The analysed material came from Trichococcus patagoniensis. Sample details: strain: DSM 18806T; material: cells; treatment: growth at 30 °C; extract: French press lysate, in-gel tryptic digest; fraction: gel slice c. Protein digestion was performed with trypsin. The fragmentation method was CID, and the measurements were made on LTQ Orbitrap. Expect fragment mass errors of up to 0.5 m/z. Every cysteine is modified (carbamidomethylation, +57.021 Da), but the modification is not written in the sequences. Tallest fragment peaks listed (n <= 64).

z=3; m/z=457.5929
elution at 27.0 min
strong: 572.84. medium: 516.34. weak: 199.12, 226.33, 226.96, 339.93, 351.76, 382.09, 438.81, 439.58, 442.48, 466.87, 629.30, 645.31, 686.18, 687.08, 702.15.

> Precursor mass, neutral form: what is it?
1369.757 Da, i.e. (m/z − 1.00728) × 3.

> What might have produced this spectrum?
{"ILIVDDEERIR": "confident"}

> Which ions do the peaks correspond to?
199.12 → a2
226.96 → b2
351.76 → y5 2+
466.87 → y7 2+
516.34 → y8 2+
572.84 → y9 2+
629.30 → y10 2+

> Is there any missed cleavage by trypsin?
1 left uncut: after R9.

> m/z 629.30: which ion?
Identity of m/z 629.30: y10 2+ - the last 10 residues (LIVDDEERIR), charge 2+.

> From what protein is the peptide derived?
Two-component system response regulator ResD (C8U37_10763, A0A2T5ILJ6), residues 9 to 19.